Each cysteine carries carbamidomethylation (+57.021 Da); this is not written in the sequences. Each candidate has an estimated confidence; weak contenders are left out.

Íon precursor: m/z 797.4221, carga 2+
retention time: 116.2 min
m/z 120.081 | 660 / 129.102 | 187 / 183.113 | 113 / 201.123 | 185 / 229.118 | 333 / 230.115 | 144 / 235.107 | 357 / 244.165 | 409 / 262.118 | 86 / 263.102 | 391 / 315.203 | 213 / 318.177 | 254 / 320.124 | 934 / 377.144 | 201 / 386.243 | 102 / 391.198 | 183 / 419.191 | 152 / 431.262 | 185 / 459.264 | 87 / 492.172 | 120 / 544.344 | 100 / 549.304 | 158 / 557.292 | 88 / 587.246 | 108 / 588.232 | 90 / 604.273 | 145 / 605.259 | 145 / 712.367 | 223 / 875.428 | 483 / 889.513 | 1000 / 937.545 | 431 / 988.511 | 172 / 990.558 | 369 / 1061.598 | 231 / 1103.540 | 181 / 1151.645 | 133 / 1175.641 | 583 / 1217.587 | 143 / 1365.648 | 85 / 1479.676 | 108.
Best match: DFGVNATPTFLINGK (tentative, 60%) / DFGVNATPTFIINGK (doubtful, 30%)
Peaks accounted for, assuming the first: 120.081 -> immonium F | 129.102 -> y1-18 | 235.107 -> a2 | 263.102 -> b2 | 318.177 -> y3 | 320.124 -> b3 | 391.198 -> a4 | 419.191 -> b4 | 431.262 -> y4 | 544.344 -> y5 | 587.246 -> b6-17 | 604.273 -> b6 | 889.513 -> y8 | 990.558 -> y9 | 1061.598 -> y10 | 1175.641 -> y11
Probably co-isolated: IDFNDIYYYAAPK, charge 2, m/z 796.89; its peaks: 229.118 -> b2 | 244.165 -> y2 | 315.203 -> y3 | 549.304 -> y5 | 605.259 -> b5 | 712.367 -> y6 | 875.428 -> y7 | 988.511 -> y8 | 1103.540 -> y9 | 1217.587 -> y10 | 1479.676 -> y12

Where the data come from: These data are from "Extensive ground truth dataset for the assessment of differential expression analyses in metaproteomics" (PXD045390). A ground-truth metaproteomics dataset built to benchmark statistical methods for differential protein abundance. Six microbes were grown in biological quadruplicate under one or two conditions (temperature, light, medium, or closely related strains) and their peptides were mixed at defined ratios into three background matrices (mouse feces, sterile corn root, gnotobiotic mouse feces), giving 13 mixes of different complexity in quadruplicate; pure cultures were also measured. Cleaved with trypsin. Acquired on Orbitrap Exploris 480 with HCD.